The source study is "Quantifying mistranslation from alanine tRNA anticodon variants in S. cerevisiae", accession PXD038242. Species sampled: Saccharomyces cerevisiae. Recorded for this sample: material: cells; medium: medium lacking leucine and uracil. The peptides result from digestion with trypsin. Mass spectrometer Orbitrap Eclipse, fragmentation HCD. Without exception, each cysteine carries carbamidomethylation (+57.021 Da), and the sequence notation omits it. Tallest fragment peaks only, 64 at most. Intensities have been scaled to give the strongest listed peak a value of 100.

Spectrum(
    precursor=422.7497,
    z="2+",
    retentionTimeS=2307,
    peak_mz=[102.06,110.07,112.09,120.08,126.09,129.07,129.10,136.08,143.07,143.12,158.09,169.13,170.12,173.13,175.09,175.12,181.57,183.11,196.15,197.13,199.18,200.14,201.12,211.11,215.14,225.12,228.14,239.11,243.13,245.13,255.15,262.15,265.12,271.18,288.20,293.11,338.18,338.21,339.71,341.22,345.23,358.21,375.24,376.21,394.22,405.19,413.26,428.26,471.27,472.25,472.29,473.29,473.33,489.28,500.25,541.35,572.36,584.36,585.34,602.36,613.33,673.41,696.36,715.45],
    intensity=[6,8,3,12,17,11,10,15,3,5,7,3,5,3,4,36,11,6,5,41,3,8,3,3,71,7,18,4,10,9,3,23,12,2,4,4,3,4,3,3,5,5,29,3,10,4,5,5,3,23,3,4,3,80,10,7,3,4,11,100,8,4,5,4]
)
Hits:
1) EILNLSR (prob. 99%)
Modified residues: none
Share of listed intensity explained: 64%
Bonds covered: 6 of 6
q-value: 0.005
Protein: Ribosome biogenesis protein BMS1 (BMS1, Q08965)
Protein positions: 219-225
Precursor neutral mass: 843.485 Da
Fragment annotation: a1 = 102.06, immonium R-NH3 = 112.09, y1-NH3 = 158.09, int. LS-CO = 173.13, y1 = 175.12, int. LS-H2O = 183.11, int. LN-CO = 200.14, int. LS = 201.12, a2 = 215.14, b2-H2O = 225.12, int. LN = 228.14, b2 = 243.13, y2-NH3 = 245.13, y2 = 262.15, b3-H2O = 338.21, int. ILN = 341.22, y3-NH3 = 358.21, y3 = 375.24, y4-H2O = 471.27, y4-NH3 = 472.25, y4 = 489.28, y5-H2O = 584.36, y5-NH3 = 585.34, y5 = 602.36, y6 = 715.45